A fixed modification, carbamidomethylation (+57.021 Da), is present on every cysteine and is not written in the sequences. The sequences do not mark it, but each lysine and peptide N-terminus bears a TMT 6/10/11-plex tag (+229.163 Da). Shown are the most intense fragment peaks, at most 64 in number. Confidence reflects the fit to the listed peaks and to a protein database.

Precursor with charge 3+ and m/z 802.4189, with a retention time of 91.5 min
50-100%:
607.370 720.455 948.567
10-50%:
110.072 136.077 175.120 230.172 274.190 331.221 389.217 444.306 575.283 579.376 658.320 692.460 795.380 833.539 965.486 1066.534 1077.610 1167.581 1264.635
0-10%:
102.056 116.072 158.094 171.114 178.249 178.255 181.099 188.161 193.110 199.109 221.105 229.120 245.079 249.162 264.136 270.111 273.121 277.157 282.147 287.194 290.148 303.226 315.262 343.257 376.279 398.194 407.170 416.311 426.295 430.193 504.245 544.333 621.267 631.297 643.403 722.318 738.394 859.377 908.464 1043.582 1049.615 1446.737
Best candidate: TIYILDEPTTGLHM[Oxidation]ADVDR
Posterior probability: 99%
Modifications: oxidation on M14
Elemental formula: C102[13C]4H170N25[15N]O35S
Monoisotopic mass: 2404.2147 Da
Precursor mass error: +8.4 ppm
Matched intensity: 88%
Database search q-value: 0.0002
Measured neutral mass: 2404.235 Da
Order not shown by the fragments: P8-L12
Marked peaks:
102.06: immonium E
110.07: immonium H
136.08: immonium Y
158.09: y1-NH3
171.11: int(GL)
175.12: y1
181.10: int(PT-H2O)
199.11: int(PT)
229.12: int(LD)
230.17: tag ion
245.08: int(DE)
249.16: int(IY-CO)
273.12: y2-NH3
277.16: int(IY)
290.15: y2
303.23: a1
331.22: b1
389.22: y3
398.19: y7-CH4SO²⁺
416.31: a2
426.30: b2-H2O
430.19: y7²⁺
444.31: b2
504.25: y4
575.28: y5
579.38: a3
607.37: b3
658.32: y6-CH4SO
692.46: a4
720.46: b4
722.32: y6
795.38: y7-CH4SO
833.54: b5
859.38: y7
908.46: y8-CH4SO
948.57: b6
965.49: y9-CH4SO
1049.62: a7
1066.53: y10-CH4SO
1077.61: b7
1167.58: y11-CH4SO
1264.64: y12-CH4SO

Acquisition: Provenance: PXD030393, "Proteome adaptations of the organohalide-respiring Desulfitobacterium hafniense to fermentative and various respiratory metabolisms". Species sampled: Desulfitobacterium hafniense DCB-2. Proteolysis: trypsin. Fragmentation: HCD; instrument: Orbitrap Fusion Lumos.